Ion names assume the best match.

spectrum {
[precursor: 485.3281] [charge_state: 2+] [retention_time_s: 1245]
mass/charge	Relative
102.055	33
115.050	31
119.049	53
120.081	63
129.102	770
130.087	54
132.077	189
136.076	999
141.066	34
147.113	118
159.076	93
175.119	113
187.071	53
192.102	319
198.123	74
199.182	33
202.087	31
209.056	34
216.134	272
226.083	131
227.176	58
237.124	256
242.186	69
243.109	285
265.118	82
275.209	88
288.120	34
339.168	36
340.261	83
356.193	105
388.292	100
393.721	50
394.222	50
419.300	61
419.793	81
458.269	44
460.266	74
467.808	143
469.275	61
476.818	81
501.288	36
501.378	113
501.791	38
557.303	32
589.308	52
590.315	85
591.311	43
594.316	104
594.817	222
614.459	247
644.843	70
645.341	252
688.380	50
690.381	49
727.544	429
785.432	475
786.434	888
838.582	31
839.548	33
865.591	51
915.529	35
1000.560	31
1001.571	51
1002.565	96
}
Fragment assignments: 147.113 y1 | 275.209 y2 | 388.292 y3 | 501.378 y4 | 614.459 y5 | 727.544 y6 | 243.109 b2 | 356.193 b3 | 469.275 b4 | 129.102 y1-H2O | 130.087 y1-NH3 | 838.582 y7-NH3 | 419.793 y7-NH3 2+ | 226.083 b2-NH3 | 339.168 b3-NH3 | 476.818 p-NH3 2+ | 340.261 int LLI
Peptide: NQLLILKK
P(correct): 0.99
PTMs: none
Chemical formula: C45H84N12O11
Mass error: +3.5 ppm
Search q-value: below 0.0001
Source protein: Methylmalonyl-CoA mutase (Celly_0245, F0RH42)
Residues whose order the peaks leave open: N1-Q2
Likely interfering peptide: YTGESKPVEWVR, charge 3, m/z 484.25; its peaks: 175.119 y1 | 265.118 b2 | 460.266 y3 | 589.308 y4 | 688.380 y5 | 785.432 y6 | 1000.560 y8

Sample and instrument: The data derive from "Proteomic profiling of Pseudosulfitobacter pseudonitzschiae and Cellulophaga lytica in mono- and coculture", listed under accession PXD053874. Species in the dataset: Cellulophaga lytica and Pseudosulfitobacter pseudonitzschiae. Sample details: material: cells from agar colonies; medium: RMAR agar (1.2% agar). enzyme=trypsin. MS instrument: Orbitrap Exploris 480 | fragmentation: HCD.